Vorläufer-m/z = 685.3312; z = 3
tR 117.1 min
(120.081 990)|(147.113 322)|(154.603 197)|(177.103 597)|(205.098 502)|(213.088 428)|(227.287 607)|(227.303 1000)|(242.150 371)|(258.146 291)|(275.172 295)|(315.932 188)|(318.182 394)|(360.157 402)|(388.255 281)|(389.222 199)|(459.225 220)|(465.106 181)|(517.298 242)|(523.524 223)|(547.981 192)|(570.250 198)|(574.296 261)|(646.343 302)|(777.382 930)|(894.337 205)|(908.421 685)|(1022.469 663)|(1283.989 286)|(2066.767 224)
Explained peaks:
| m/z | ion |
|---|---|
| 147.113 | y1 +K |
| 275.172 | y2 +Q |
| 388.255 | y3 +I |
| 517.298 | y4 +E |
| 646.343 | y5 +Q(deam) |
| 777.382 | y6 +M |
| 908.421 | y7 +M |
| 1022.469 | y8 +N |
| 205.098 | b2 +GF |
| 318.182 | b3 +L |
| 574.296 | b5 +QQ |
| 258.146 | y2-NH3 |
| 177.103 | a2 |
| 213.088 | int(PD) |
| 242.150 | int(LQ) |
| 360.157 | int(PDF) |
| 389.222 | int(FLQ) |
| 459.225 | int(PDFV) |
| 120.081 | Imm-F |
Assignment: GFLQQPDFVNMMQ(deam)EIQK
How sure: 0.99
Modified residues: deamidation on Q13
Formula: C91H140N22O28S2
Error: +3.3 ppm
Matched intensity: 71%
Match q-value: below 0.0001
Neutral mass: 2052.972 Da
Order not shown by the fragments: G1-F2, P6-V9

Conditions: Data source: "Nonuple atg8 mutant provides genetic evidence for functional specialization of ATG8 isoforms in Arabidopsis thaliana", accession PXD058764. Sample from Arabidopsis thaliana. Conditions of this sample: strain: Col-0; material: seedlings, 7-day-old; extract: streptavidin pull-down of biotinylated proteins, on-bead trypsin digest. Proteins were proteolysed with trypsin. Acquisition: HCD on Orbitrap Exploris 480.